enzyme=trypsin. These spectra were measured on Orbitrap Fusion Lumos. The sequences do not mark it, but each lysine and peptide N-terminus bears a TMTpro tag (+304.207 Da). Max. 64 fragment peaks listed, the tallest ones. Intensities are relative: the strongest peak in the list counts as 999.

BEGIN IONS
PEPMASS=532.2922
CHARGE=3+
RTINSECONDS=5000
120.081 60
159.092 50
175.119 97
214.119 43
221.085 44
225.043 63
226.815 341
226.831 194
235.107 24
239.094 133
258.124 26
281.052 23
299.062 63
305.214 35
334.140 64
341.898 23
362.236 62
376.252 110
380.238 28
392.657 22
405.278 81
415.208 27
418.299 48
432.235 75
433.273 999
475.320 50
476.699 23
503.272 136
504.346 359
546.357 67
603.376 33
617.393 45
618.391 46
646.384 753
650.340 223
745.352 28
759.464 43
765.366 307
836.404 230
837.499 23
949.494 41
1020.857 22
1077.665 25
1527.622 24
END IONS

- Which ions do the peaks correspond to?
  175.119 y1
432.235 y3
503.272 y4
650.340 y5
765.366 y6
836.404 y7
949.494 y8
362.236 b1
433.273 b2
646.384 b4
759.464 b5
415.208 y3-NH3
405.278 a2
504.346 a3
618.391 a4
214.119 internal-VN
258.124 internal-AW
334.140 internal-ADF
120.081 imm F
159.092 imm W
305.214 intact tag

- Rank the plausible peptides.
  GAVNLADFAWAR
Probability: 99%
Close rivals: none

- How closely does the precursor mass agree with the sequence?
  From the calculated m/z, 532.2935, an error of -2.5 ppm follows.